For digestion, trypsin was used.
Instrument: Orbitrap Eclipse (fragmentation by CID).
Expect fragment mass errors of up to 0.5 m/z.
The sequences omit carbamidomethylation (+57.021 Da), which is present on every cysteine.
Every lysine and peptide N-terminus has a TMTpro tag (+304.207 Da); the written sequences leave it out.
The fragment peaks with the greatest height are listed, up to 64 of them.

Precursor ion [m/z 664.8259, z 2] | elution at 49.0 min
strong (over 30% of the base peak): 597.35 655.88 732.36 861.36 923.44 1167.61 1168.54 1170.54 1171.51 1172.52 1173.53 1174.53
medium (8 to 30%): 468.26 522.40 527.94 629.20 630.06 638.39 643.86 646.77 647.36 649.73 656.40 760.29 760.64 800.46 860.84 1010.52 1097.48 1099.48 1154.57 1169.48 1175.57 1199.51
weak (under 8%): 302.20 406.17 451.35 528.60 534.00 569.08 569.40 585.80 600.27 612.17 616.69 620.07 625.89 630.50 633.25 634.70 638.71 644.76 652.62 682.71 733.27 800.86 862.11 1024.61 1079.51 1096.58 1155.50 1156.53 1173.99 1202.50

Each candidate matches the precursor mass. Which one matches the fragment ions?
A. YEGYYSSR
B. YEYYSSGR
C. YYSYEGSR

Candidate B. Ion matches (b and y): 5 for A, 11 for B and 4 for C.

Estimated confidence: 99%
Peak assignments: 302.20 [y3-NH3] | 406.17 [y4] | 468.26 [b1] | 597.35 [b2] | 655.88 [p-H2O++] | 732.36 [y6] | 733.27 [y6 iso1] | 760.29 [b3] | 861.36 [y7] | 923.44 [b4] | 1010.52 [b5] | 1079.51 [b6-H2O] | 1097.48 [b6] | 1154.57 [b7] | 1155.50 [b7 iso1]